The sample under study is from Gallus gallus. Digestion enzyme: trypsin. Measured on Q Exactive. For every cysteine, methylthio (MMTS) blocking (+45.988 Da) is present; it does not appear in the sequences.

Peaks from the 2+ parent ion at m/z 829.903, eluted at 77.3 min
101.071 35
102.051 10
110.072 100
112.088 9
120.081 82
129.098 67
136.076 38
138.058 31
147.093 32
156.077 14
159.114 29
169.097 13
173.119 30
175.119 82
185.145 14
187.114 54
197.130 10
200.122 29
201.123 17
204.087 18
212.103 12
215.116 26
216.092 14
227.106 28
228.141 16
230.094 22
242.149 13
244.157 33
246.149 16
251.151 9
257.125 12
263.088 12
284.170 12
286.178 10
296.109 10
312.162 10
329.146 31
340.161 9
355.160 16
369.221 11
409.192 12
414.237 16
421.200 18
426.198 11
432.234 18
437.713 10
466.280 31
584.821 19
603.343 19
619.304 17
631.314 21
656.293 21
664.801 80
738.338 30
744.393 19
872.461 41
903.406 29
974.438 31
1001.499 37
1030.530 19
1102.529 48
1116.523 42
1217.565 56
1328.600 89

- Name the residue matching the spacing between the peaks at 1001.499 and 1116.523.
  With a residue mass of 115.027, aspartate (D) matches the gap of 115.024.

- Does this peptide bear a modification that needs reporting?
  No, there is none to report.

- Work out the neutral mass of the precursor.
  Applying (m/z − 1.00728) × 2 yields 1657.791 Da.

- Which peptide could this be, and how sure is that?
  * VDNLTDEGALNINDR | 99%

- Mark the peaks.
  y1 at 175.119 | y5 at 631.314 | y6 at 744.393 | y8 at 872.461 | y9 at 1001.499 | y10 at 1116.523 | y11 at 1217.565 | b3 at 329.146 | immonium R-NH3 at 112.088